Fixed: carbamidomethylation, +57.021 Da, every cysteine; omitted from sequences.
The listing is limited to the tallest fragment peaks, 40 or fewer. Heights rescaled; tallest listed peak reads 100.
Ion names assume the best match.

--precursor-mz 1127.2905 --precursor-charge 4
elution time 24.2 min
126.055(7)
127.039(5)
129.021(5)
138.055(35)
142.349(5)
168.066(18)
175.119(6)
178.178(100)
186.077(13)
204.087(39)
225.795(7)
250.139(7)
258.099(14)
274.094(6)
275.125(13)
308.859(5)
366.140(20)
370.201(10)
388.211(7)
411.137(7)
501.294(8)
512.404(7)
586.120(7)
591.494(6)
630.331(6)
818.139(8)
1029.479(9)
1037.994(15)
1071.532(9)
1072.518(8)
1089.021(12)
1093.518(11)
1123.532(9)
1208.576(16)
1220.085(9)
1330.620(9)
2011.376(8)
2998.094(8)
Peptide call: not identified
Measured neutral mass: 4505.133 Da

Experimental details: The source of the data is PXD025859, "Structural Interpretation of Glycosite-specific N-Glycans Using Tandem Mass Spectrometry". Conditions of this sample: organism: Mus musculus; material: brain; treatment: hexosaminidase. The digestion used trypsin. Setup: Orbitrap Fusion Lumos, HCD.